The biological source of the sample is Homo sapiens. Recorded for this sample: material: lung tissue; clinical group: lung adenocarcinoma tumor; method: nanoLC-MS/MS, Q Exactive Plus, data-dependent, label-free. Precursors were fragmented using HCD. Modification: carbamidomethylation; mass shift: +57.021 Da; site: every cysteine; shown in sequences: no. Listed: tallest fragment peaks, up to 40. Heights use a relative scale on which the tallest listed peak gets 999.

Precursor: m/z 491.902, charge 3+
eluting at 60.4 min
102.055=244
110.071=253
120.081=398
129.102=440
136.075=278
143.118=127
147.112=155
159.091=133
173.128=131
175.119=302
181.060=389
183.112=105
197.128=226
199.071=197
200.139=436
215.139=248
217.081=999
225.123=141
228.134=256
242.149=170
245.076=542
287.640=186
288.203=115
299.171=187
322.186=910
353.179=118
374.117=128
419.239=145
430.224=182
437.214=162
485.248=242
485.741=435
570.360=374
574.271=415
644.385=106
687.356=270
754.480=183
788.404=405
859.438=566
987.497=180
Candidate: DEELQATLHDFR, probability 99%
Theoretical neutral mass: 1472.6896 Da
Bond coverage: 10 of 11
Peak annotations: [(175.119, "y1"), (322.186, "y2"), (437.214, "y3"), (574.271, "y4"), (287.640, "y4 2+"), (687.356, "y5"), (788.404, "y6"), (859.438, "y7"), (430.224, "y7 2+"), (987.497, "y8"), (245.076, "b2"), (374.117, "b3"), (485.248, "y8-H2O 2+"), (485.741, "y8-NH3 2+"), (217.081, "a2"), (197.128, "int TL-H2O"), (215.139, "int TL"), (242.149, "int LQ"), (102.055, "E immonium"), (110.071, "H immonium"), (120.081, "F immonium")]